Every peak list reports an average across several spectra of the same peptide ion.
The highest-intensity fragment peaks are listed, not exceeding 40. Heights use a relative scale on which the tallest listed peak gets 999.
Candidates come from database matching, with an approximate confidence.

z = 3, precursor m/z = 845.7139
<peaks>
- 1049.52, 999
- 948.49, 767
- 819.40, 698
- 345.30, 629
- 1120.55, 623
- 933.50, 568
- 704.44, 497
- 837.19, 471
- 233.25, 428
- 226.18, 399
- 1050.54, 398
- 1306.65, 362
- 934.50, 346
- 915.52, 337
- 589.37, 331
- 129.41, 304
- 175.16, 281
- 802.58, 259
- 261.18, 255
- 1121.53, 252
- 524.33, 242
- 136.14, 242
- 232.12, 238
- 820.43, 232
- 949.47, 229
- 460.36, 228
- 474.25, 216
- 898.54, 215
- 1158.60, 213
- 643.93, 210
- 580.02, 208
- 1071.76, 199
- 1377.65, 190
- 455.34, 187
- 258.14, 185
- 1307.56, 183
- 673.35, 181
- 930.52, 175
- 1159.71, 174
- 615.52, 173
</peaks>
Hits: {"FLYLHDGSPQAGEATEDDEDIGR": "confident"}
Calculated mass: 2534.1197 Da | Explained intensity: 79% | Bonds covered: 15 of 22
Peak labels: 136.14: immonium Y | 175.16: y1 | 232.12: y2 | 233.25: a2 | 261.18: b2 | 345.30: y3 | 460.36: y4 | 580.02: b10 2+ | 589.37: y5 | 615.52: b11 2+ | 643.93: b12 2+ | 704.44: y6 | 819.40: y7 | 820.43: y7 13C | 915.52: b8-H2O | 930.52: y8-H2O | 933.50: b8 | 934.50: b8 13C | 948.49: y8 | 949.47: y8 13C | 1049.52: y9 | 1050.54: y9 13C | 1120.55: y10 | 1121.53: y10 13C | 1158.60: b10 | 1159.71: b10 13C | 1306.65: y12 | 1307.56: y12 13C | 1377.65: y13

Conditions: The origin of the sample is Zea mays. Dissociation method: HCD. Low-resolution MS/MS; allow 0.5 m/z on fragment masses.